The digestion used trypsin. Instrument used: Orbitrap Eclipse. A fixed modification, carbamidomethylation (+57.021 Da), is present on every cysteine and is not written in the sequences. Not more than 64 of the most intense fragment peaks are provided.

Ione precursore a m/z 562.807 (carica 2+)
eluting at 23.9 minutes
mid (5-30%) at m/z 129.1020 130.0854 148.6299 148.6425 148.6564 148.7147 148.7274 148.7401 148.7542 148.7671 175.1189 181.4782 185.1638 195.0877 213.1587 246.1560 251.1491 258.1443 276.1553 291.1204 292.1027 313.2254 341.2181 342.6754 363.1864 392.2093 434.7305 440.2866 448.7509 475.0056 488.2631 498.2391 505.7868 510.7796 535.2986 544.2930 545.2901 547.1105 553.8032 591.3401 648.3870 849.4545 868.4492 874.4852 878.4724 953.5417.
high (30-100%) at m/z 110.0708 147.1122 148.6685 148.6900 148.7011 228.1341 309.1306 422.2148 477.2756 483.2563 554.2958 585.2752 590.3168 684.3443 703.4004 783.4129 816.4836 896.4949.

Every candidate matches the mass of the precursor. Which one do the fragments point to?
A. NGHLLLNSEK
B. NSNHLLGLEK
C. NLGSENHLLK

A
Series b and y, matched ions: 14 for A, 4 for B and 3 for C.

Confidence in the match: 99%
Ion assignments: 110.0708 imm(H), 129.1020 y1-18, 130.0854 y1-17, 147.1122 y1, 195.0877 GH internal, 228.1341 LN internal, 251.1491 HL internal, 258.1443 y2-18, 276.1553 y2, 291.1204 b3-18, 292.1027 b3-17, 309.1306 b3, 341.2181 LLN internal, 363.1864 y3, 422.2148 b4, 477.2756 y8^2, 505.7868 y9^2, 535.2986 b5, 553.8032 precursor-18^2, 554.2958 precursor-17^2, 590.3168 y5, 648.3870 b6, 703.4004 y6, 816.4836 y7, 849.4545 b8, 953.5417 y8